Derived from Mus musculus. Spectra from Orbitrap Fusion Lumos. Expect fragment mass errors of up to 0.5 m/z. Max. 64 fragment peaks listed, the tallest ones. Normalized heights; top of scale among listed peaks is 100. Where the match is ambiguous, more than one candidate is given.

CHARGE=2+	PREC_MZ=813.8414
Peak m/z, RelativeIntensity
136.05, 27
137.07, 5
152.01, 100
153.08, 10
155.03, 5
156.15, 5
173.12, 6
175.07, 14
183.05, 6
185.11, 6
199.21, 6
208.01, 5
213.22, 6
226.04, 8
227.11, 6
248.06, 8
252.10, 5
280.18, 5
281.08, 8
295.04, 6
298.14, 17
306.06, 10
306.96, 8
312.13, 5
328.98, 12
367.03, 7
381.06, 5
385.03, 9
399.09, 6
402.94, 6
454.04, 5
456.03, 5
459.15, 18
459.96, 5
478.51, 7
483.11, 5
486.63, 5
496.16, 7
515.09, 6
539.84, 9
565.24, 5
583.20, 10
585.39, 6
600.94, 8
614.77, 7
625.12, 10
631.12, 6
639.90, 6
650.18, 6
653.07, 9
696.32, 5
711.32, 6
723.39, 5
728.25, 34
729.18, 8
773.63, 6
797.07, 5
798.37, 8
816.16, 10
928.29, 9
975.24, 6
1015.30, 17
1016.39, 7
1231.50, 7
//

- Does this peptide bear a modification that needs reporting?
  Yes. Modification(s): phosphorylation on S1.

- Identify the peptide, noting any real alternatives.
  S(ph)LDSESISPGDFHR, 0.95

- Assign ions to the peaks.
  y6 = 728.25; y3 = 459.15; y9 = 1015.30; b3-H3PO4 = 298.14; y1 = 175.07; y8 = 928.29; b4-H3PO4 = 385.03; y6 iso1 = 729.18; b2 = 281.08; y11 = 1231.50; y9 iso1 = 1016.39; y5 = 631.12; y2-NH3 = 295.04; y6-NH3 = 711.32; b2-H3PO4 = 183.05; y3 iso1 = 459.96; b4 = 483.11; y2 = 312.13